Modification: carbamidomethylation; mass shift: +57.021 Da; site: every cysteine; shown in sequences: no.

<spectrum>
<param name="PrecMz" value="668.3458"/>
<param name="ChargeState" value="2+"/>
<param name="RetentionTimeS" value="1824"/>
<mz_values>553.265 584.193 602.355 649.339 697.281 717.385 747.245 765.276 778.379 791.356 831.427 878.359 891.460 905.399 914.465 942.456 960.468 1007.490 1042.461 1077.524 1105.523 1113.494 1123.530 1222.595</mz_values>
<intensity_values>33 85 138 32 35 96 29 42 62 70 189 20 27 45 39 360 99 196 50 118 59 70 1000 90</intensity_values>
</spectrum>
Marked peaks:
602.355: y(6)
717.385: y(7)
831.427: y(8)
960.468: y(9)
1123.530: y(10)
1222.595: y(11)
791.356: b(7)
942.456: y(9)-H2O
1105.523: y(10)-H2O
553.265: y(10)-H2O++
Candidate peptides:
* LVYT(+27.99)NDGGEIVK (0.90)
Molecular formula: C59H94N14O21
Precursor error: +3.9 ppm
Share of listed intensity explained: 72%
Cleavages seen: 7 of 11
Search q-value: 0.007
Residues whose order the peaks leave open: G8-K12

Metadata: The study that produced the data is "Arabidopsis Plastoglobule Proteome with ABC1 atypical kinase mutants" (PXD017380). The biological material was derived from Arabidopsis thaliana. Recorded for this sample: strain: Col-0; time: 2.5 weeks growth; medium: soil, 16 hour photoperiod. The proteins had been digested by trypsin. The mass spectrometer was Q Exactive.